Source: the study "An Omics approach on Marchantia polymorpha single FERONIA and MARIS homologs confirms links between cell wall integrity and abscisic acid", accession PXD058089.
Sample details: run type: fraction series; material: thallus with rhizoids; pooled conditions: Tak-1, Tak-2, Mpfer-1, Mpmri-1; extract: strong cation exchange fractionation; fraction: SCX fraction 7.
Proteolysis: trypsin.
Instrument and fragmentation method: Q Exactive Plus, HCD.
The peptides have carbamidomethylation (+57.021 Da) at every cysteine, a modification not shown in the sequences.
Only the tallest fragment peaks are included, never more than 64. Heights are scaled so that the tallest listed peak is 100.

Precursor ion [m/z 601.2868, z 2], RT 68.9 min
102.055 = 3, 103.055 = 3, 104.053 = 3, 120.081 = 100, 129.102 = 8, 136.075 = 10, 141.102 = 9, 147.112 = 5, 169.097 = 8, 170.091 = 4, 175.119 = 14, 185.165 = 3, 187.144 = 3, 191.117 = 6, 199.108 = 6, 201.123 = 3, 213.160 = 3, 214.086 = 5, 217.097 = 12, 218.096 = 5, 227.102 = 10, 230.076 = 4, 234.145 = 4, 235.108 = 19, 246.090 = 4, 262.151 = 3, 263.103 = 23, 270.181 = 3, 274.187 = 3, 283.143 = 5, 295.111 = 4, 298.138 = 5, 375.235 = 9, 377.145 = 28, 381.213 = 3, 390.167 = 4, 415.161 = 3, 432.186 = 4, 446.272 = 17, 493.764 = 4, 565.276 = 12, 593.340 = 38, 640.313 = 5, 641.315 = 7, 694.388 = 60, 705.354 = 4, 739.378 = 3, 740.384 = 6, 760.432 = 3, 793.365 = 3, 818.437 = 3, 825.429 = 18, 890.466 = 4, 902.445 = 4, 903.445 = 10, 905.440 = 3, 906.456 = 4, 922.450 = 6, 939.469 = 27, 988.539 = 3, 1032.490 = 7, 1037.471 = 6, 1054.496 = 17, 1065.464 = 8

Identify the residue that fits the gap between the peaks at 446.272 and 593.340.
A residue mass of 147.068, that of phenylalanine (F), matches the observed gap of 147.068.

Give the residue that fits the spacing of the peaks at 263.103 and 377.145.
A difference of 114.042 is observed; it matches asparagine (N), residue mass 114.043.

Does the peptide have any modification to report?
Nope.

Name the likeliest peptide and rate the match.
  FDNMTFATVR [0.99]

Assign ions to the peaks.
104.053 [M immonium]; 120.081 [F immonium]; 175.119 [y1]; 201.123 [int(TV)]; 218.096 [int(NM-CO)]; 230.076 [int(DN)]; 235.108 [a2]; 246.090 [int(NM)]; 263.103 [b2]; 274.187 [y2]; 375.235 [y3]; 377.145 [b3]; 446.272 [y4]; 593.340 [y5]; 694.388 [y6]; 825.429 [y7]; 922.450 [y8-NH3]; 939.469 [y8]; 1037.471 [y9-NH3]; 1054.496 [y9]

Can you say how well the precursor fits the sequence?
Computed m/z 601.2871, giving -0.6 ppm error.